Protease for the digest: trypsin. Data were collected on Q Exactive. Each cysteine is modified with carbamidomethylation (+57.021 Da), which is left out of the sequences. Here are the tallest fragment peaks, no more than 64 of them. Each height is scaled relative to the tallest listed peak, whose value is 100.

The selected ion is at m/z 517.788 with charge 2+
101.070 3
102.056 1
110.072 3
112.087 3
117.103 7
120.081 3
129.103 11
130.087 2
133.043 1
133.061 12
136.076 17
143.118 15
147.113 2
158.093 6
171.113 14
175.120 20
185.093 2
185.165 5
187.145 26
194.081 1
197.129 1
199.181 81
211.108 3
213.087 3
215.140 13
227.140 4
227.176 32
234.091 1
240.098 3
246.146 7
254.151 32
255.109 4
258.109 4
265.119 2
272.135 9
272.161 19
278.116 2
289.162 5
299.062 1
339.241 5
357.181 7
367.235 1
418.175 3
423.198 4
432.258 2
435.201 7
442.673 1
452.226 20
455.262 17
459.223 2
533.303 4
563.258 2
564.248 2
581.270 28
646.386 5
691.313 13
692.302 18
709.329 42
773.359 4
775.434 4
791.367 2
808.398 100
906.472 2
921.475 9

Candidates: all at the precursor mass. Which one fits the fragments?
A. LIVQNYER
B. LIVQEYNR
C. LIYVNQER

LIVQEYNR (B).

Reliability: 99%
Annotation:
immonium Q: 101.07
immonium E: 102.06
immonium R-17: 112.09
immonium Y: 136.08
y1-17: 158.09
y1: 175.12
a2: 199.18
b2: 227.18
int QE-18: 240.10
int QE: 258.11
y2-17: 272.14
int YN: 278.12
y2: 289.16
int VQE: 357.18
y3-17: 435.20
y3: 452.23
y4-18: 563.26
y4-17: 564.25
y4: 581.27
y5-18: 691.31
y5-17: 692.30
y5: 709.33
y6-17: 791.37
y6: 808.40
y7: 921.48
Probable second peptide in the scan: CTELTSIGR/2 at m/z 518.76, with y4 432.26, y5 533.30, y6 646.39, y7 775.43